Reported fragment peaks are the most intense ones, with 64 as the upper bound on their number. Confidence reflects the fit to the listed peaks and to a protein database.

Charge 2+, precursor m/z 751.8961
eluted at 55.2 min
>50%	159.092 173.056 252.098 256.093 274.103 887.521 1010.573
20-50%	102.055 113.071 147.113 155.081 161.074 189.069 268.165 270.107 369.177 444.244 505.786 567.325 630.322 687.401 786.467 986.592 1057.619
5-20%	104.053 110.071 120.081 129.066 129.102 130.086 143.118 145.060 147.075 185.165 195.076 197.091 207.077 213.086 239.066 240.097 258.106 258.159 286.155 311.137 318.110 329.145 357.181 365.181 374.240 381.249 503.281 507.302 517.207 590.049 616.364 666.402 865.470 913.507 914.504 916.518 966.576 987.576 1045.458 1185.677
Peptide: GMEQAVTVAIENLK - secure
PTMs: none | Theoretical neutral mass: 1501.7810 Da | Explained intensity: 31% | Bonds covered: 11 of 13 | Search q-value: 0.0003 | Residues whose order the peaks leave open: G1-M2, N12-L13
Fragment ions: 102.06 = imm E, 104.05 = imm M, 129.10 = y1-18, 130.09 = y1-17, 147.11 = y1, 161.07 = a2, 189.07 = b2, 311.14 = int(EQA-18), 318.11 = b3, 329.15 = int(EQA), 374.24 = y3, 503.28 = y4, 517.21 = b5, 616.36 = y5, 687.40 = y6, 786.47 = y7, 887.52 = y8, 986.59 = y9, 1057.62 = y10, 1185.68 = y11

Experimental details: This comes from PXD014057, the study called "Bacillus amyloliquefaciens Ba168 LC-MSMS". The material is from Bacillus amyloliquefaciens. Sample details: strain: Ba168 (CGMCC 6462); material: culture supernatant proteins; medium: inorganic nitrogen medium (glucose, ammonium sulfate); time: 72 h; extract: ammonium sulfate precipitate, tryptic digest. Cleavage enzyme: trypsin. Recorded on Q Exactive.